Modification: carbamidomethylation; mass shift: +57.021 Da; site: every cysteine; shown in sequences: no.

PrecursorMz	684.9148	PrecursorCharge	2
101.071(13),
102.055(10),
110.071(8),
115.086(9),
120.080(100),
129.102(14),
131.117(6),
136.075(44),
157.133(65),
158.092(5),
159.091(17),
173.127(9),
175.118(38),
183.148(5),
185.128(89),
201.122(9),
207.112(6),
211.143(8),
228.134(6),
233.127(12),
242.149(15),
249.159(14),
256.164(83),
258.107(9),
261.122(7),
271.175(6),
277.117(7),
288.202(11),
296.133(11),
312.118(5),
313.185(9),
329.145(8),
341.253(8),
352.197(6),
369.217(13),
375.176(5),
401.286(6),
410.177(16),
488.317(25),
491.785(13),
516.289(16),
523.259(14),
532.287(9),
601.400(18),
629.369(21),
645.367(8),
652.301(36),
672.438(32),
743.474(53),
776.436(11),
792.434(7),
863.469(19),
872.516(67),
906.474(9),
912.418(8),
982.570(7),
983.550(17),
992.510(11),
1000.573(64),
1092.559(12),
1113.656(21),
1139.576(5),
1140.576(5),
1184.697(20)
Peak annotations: {"imm Q": 101.071, "imm E": 102.055, "a2": 157.133, "y1-NH3": 158.092, "int LS-CO": 173.127, "y1": 175.118, "b2": 185.128, "int LS": 201.122, "int LQ": 242.149, "b3": 256.164, "int QE": 258.107, "y2-NH3": 271.175, "y2": 288.202, "int ALQ": 313.185, "int QEA": 329.145, "y3": 401.286, "y4": 488.317, "y9-H2O^2": 491.785, "y5": 601.400, "y6": 672.438, "y7": 743.474, "y8": 872.516, "y9-H2O": 982.570, "y9-NH3": 983.550, "y9": 1000.573, "y10": 1113.656, "y11": 1184.697}
Likeliest peptide: ALALQEAALSLLR
Confidence in the match: 0.99
Modified residues: none; Precursor error: +1.0 ppm; Matched intensity: 58%; Cleavages seen: 11 of 12; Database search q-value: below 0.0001; Source protein: Conserved oligomeric Golgi complex subunit 3 C-terminal domain-containing protein (PTTT1_LOCUS27978, A0A8J9S911); Organism: Phaeodactylum tricornutum; Measured neutral mass: 1367.815 Da; Residues whose order the peaks leave open: A1-L2

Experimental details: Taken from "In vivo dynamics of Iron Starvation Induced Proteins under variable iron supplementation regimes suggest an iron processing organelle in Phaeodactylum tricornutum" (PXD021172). Material from Phaeodactylum tricornutum was analysed. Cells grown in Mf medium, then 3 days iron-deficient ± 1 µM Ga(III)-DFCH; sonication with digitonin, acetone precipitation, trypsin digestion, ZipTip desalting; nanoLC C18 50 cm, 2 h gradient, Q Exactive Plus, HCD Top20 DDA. Recorded for this sample: material: cells. The protease used was trypsin. Instrument | Q Exactive Plus.